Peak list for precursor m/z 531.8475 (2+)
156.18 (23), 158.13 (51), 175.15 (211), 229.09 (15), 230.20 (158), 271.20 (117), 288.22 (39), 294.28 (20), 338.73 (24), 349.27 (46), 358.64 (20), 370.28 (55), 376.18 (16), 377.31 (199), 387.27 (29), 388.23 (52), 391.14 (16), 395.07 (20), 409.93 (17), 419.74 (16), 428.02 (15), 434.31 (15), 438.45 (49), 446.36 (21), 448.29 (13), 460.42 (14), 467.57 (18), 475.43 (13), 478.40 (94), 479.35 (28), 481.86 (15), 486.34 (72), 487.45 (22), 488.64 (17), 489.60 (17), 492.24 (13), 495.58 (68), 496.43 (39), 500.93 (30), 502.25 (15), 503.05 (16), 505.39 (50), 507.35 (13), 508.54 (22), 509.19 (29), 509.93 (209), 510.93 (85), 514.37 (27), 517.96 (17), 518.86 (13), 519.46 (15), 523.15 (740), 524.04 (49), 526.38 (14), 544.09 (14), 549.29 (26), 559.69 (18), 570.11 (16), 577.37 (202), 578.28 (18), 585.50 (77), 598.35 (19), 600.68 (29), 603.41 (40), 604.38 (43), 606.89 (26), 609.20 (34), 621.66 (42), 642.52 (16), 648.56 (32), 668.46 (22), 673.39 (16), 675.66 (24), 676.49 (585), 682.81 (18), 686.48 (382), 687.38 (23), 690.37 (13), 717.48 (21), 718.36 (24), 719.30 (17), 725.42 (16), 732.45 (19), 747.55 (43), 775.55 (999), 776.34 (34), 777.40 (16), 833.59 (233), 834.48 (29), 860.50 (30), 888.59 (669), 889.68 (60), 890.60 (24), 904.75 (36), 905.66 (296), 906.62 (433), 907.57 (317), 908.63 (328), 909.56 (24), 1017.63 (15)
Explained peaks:
ion	m/z
y1 +R	175.15
y2 +L	288.22
y3 +V	387.27
y4 +V	486.34
y5 +V	585.50
y6 +T	686.48
b1 +[+229.1629]-F	377.31
b2 +T	478.40
b3 +V	577.37
b4 +V	676.49
b5 +V	775.55
b6 +L	888.59
y1-NH3	158.13
y2-NH3	271.20
y3-NH3	370.28
y6-H2O	668.46
a1	349.27
a5	747.55
precursor-H2O 2+	523.15
b2 isotope	479.35
y4 isotope	487.45
b3 isotope	578.28
y6 isotope	687.38
b6 isotope	889.68
Interpretation: [+229.1629]-FTVVVLR - high, 99%
Modified residues: a TMT 6/10/11-plex tag on the N-terminus
Theoretical neutral mass: 1061.6800 Da
Mass error: +0.4 ppm
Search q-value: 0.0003
Protein: Cytosolic phospholipase A2 (Pla2g4a, P47713)
Location: 20-26
Protein's organism: Mus musculus
Order not fixed by the main ion series: none

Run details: Species of origin: Mus musculus. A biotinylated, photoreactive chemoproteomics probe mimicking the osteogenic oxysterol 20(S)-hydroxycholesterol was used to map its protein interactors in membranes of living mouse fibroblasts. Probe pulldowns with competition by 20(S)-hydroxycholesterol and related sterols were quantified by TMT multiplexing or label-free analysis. The proteins had been digested by trypsin. The data were collected using CID fragmentation. Low-resolution MS/MS; allow 0.5 m/z on fragment masses.